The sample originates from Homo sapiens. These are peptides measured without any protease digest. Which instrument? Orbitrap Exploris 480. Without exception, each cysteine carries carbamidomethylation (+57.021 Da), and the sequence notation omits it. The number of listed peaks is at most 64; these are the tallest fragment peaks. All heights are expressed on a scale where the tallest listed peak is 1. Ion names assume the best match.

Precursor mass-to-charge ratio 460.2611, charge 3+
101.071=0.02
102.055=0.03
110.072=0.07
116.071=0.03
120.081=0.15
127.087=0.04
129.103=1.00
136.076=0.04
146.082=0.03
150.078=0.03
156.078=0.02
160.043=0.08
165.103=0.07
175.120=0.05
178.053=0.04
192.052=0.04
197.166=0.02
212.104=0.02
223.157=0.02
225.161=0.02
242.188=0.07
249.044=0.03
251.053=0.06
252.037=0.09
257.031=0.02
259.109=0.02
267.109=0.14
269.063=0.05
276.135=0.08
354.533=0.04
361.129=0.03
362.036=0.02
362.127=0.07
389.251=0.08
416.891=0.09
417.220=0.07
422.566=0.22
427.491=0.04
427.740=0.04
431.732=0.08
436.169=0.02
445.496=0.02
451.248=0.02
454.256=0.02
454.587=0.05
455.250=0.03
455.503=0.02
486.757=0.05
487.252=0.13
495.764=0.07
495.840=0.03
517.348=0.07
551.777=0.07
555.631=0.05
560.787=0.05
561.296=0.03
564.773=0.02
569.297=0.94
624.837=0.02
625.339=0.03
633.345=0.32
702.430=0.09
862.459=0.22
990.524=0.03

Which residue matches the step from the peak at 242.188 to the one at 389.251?
gap=147.063; residue=phenylalanine (F); residue mass=147.068

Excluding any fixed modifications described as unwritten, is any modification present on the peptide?
No.

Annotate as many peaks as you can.
569.30 y9 2+ | 633.35 y10 2+ | 862.46 y7 | 422.57 y10 3+ | 120.08 imm(F) | 487.25 b8-NH3 2+ | 702.43 y6 | 431.73 y7 2+ | 276.14 int. FQ | 389.25 b3 | 495.76 b8 2+ | 517.35 y4 | 242.19 b2 | 175.12 y1 | 454.59 prec-NH3 3+ | 486.76 b8-H2O 2+ | 560.79 y9-NH3 2+ | 625.34 y10-NH3 2+ M+1 | 990.52 b8 | 225.16 b2-NH3 | 624.84 y10-NH3 2+ | 436.17 int. FQC | 454.26 prec-H2O 3+ | 101.07 imm(Q)

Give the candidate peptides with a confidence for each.
LKFQCGQKTLR
Certainty: firm, 99%